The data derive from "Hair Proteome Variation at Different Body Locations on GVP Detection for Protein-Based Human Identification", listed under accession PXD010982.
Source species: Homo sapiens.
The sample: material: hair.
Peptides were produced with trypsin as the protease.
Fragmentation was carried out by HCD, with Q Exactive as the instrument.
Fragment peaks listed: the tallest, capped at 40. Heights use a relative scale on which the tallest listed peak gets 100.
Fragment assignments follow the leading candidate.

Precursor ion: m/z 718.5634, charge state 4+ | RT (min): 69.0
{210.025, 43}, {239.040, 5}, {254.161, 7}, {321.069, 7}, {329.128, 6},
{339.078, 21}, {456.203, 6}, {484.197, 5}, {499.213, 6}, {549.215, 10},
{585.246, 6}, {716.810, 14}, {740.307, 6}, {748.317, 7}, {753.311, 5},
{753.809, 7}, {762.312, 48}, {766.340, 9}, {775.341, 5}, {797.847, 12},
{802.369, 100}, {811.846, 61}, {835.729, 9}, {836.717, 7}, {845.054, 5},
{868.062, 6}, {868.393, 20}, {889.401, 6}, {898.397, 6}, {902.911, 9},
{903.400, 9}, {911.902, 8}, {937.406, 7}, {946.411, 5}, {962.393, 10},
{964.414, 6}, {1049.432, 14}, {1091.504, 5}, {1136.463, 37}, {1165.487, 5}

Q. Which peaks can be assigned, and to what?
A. 254.161 RP internal, 321.069 y2-18, 329.128 b3-18, 339.078 y2, 456.203 a4, 484.197 b4, 549.215 y4, 585.246 b5, 753.311 b12-18^2, 753.809 b12-18^2 isotope, 762.312 b12^2, 802.369 y6, 811.846 b13^2, 845.054 b21^3, 868.393 b14^2, 898.397 b22^3, 911.902 b15^2, 946.411 b16-18^2, 962.393 y7, 1049.432 y8, 1136.463 y9, 1165.487 b9

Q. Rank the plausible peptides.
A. VSC[Carbamidomethyl]HTTC[Carbamidomethyl]YRPTC[Carbamidomethyl]VISSC[Carbamidomethyl]PRPLC[Carbamidomethyl]C[Carbamidomethyl] (confidence 99%)

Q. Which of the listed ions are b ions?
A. b4, b5, b9, b12, b13, b14, b15, b21 and b22.

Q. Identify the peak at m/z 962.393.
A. That peak, m/z 962.393, is y7: the last 7 residues (CPRPLCC), charge 1+.

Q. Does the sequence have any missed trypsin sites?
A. None.